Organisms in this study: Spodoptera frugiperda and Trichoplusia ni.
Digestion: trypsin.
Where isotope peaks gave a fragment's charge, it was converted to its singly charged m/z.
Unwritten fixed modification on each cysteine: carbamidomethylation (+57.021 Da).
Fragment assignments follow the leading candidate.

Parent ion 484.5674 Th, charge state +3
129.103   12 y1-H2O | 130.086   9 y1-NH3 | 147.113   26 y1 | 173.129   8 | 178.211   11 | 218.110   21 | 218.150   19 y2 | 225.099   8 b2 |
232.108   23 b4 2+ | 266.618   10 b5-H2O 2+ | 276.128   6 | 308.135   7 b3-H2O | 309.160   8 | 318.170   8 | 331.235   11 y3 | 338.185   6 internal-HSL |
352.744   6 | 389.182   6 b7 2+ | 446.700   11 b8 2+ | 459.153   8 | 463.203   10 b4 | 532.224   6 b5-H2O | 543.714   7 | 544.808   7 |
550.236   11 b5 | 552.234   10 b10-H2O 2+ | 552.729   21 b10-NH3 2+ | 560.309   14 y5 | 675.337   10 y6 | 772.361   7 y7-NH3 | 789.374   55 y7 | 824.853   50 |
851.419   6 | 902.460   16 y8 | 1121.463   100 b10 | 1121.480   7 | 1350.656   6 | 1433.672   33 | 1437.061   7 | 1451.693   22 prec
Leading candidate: HSTHSLNDNDLAK
Confidence: confident, 99%
Monoisotopic mass: 1450.6801 Da
Cleavages seen: 9 of 12
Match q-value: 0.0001
Neutral mass: 1450.680 Da
Stretches of unproven order: H1-S2, T3-H4, N9-D10